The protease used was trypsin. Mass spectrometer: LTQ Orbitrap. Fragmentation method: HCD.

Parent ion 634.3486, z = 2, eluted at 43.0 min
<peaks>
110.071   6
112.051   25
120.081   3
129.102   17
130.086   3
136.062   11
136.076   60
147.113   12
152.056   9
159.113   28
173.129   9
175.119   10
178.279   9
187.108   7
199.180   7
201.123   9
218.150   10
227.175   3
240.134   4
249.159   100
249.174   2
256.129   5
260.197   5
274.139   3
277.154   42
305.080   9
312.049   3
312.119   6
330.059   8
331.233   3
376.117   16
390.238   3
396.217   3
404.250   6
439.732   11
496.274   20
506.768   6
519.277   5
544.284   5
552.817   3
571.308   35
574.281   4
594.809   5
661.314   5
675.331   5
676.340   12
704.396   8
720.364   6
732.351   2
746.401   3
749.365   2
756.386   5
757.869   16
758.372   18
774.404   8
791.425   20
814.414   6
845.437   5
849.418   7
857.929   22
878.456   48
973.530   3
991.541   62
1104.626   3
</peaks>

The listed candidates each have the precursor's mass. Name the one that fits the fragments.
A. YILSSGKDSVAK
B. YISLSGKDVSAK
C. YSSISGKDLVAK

Option A.

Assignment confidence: very strong, 99%
Ions assigned: 129.102 is y(1)-H2O; 130.086 is y(1)-NH3; 136.076 is imm. Y; 147.113 is y(1); 159.113 is internal SV-CO; 187.108 is internal SV; 199.180 is internal IL-CO; 201.123 is y(2)-NH3; 218.150 is y(2); 227.175 is internal IL; 249.159 is a(2); 277.154 is b(2); 390.238 is b(3); 396.217 is y(8)^2+; 404.250 is y(4); 439.732 is y(9)^2+; 496.274 is y(10)^2+; 519.277 is y(5); 552.817 is y(11)^2+; 704.396 is y(7); 774.404 is y(8)-NH3; 791.425 is y(8); 878.456 is y(9); 973.530 is y(10)-H2O; 991.541 is y(10); 1104.626 is y(11)